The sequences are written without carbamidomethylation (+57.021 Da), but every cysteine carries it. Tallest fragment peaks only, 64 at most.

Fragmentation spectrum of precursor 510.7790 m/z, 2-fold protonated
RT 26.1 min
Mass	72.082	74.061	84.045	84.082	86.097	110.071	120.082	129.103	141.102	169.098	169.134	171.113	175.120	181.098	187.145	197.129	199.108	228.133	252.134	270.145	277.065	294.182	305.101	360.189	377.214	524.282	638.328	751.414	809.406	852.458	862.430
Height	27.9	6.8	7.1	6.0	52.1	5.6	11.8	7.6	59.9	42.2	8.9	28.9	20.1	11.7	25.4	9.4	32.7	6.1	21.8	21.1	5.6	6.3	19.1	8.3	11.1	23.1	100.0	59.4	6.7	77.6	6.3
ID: APTINFTTR (0.99)
Modifications: none
Chemical formula: C45H73N13O14
Matched intensity: 81%
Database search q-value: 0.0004
Source protein: E2 ubiquitin-conjugating enzyme (SMACR_01081, A0A8S8ZKF3)
Species: Sordaria macrospora
Residues whose order the peaks leave open: A1-P2
Annotated peaks: 74.061 (immonium T), 86.097 (immonium L/I), 120.082 (immonium F), 141.102 (a2+), 169.098 (b2+), 171.113 (int PT-CO), 175.120 (y1+), 181.098 (int PT-H2O), 199.108 (int PT), 228.133 (int IN), 252.134 (b3-H2O+), 270.145 (b3+), 360.189 (y3-NH3+), 377.214 (y3+), 524.282 (y4+), 638.328 (y5+), 751.414 (y6+), 852.458 (y7+)

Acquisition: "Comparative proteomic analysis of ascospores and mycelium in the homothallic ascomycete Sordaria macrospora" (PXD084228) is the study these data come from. Organism of origin: Sordaria macrospora. enzyme=trypsin. Fragmentation was carried out by HCD, with Q Exactive HF as the instrument.